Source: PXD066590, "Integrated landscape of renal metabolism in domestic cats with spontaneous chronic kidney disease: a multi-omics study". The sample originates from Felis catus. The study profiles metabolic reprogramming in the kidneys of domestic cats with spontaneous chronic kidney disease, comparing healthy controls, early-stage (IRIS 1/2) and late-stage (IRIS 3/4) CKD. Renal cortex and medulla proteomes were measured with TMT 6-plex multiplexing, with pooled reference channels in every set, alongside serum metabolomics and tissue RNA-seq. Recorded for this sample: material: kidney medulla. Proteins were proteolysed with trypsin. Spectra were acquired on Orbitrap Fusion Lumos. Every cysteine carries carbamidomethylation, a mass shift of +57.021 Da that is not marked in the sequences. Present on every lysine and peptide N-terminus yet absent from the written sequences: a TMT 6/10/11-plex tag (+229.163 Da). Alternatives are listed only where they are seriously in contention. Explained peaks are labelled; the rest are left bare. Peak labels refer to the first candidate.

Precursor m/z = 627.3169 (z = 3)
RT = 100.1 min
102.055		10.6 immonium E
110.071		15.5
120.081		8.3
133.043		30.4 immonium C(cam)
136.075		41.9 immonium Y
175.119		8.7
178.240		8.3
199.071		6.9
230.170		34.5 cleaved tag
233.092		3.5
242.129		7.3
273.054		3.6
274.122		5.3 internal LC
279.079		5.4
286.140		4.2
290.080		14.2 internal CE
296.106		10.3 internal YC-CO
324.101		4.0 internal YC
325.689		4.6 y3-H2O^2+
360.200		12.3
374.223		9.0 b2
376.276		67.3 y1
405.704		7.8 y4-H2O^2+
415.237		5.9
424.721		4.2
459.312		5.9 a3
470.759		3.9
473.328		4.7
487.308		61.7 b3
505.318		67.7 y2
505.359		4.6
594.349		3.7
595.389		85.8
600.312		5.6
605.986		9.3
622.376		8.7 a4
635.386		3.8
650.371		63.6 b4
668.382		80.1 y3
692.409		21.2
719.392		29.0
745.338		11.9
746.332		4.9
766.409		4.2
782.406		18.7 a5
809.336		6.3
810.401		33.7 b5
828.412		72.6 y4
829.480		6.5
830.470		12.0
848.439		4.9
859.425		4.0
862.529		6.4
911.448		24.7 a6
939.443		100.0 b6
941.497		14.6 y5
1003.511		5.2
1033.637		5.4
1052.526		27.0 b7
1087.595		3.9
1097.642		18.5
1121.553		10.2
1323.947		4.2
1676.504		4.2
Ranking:
- GSLYCELCYEK | near certain
Mods: only the fixed ones; Elemental formula: C77[13C]8H132N16[15N]2O25S2; Precursor error: +1.4 ppm; Share of listed intensity explained: 68%; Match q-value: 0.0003; Protein match: PDZ and LIM domain 5 (PDLIM5, A0ABI7XWW3); Residues: 553-563; Observed mass: 1878.929 Da; Residues the ladder does not order: G1-S2